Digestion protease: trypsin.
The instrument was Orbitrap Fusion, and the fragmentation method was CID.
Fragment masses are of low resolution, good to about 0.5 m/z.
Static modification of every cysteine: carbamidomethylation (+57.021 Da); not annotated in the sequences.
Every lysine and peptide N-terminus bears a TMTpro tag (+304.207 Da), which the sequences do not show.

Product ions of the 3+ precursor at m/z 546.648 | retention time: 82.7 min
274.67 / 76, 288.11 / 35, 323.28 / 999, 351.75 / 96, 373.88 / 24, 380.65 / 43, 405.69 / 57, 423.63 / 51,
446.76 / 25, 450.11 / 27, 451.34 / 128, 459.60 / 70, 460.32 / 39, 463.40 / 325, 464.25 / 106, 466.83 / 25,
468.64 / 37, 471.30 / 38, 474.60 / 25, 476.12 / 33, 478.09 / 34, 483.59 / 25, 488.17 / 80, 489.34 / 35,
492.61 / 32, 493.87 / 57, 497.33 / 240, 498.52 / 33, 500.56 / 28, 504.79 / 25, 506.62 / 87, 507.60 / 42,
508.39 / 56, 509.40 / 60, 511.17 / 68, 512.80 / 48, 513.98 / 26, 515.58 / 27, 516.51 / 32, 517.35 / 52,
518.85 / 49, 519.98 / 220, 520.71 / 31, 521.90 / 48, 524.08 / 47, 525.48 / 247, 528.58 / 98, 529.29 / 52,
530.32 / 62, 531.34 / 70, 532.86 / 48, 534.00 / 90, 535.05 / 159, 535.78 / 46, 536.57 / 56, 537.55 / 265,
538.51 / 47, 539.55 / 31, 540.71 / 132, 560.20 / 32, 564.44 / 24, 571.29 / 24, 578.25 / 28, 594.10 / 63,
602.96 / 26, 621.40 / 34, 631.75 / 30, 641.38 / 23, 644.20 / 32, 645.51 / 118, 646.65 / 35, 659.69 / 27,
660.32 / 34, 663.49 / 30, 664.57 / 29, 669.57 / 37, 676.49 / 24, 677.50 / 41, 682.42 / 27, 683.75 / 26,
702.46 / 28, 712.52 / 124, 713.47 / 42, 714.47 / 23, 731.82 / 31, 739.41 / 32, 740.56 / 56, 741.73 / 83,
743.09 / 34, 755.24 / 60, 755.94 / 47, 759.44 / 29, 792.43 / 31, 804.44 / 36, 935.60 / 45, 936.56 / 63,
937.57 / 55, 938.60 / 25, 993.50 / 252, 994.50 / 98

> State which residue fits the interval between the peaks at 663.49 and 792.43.
A residue mass of 129.04, that of glutamate (E), matches the observed gap of 128.94.

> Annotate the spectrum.
451.34,y1+
645.51,y3+
323.28,y3++
702.46,y4+
351.75,y4++
759.44,y5+
663.49,b3+
792.43,b4+
936.56,b6+
993.50,b7+
497.33,b7++
540.71,precursor-H2O+++
646.65,y3+ 13C
994.50,b7+ 13C

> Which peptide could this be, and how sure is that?
CVVESGGPPK
How sure: secure, 99%
Next best: none

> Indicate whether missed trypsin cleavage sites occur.
No missed sites.

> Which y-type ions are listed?
y1, y3, y4 and y5.

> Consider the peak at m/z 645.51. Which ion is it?
The identity of the m/z 645.51 peak is y3+: the last 3 residues (PPK), charge 1+.

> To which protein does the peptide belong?
Neogenin (NEO1, Q92859), residues 221 to 230.